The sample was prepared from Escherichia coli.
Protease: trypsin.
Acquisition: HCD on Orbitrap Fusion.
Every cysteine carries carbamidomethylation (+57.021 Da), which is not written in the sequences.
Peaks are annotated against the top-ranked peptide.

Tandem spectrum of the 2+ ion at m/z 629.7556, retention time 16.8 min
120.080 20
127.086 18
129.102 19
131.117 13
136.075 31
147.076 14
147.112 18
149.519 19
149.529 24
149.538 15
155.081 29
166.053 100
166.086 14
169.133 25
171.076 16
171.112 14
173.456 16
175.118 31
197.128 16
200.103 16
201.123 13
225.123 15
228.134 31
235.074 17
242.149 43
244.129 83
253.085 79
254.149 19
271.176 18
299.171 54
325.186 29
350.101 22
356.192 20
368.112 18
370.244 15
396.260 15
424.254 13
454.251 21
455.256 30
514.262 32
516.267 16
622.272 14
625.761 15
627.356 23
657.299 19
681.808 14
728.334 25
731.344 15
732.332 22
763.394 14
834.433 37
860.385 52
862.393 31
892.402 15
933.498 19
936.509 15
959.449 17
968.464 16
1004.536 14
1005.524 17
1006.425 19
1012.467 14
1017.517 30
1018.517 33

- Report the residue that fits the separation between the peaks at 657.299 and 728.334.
  A difference of 71.035 is observed; it matches alanine (A), residue mass 71.037.

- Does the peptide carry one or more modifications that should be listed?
  Yes. On the peptide: oxidation on M11.

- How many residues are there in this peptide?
  The peptide is 11 residues long.

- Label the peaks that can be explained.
    166.053 y1
  244.129 int(TAA)
  253.085 y2
  136.075 Imm-Y
  728.334 b7
  350.101 y3-H2O
  120.080 Imm-F
  657.299 b6
  1006.425 b9
  368.112 y3
  235.074 y2-H2O

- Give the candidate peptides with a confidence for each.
  AFEHTAAYDSM[+15.9949]
Est. probability: 0.99
Competing matches: none

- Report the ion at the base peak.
  What appears at m/z 166.053 is y1, namely the last residue (M), charge 1+.

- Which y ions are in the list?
  y1, y2 and y3.

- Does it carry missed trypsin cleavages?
  Missed sites: 0.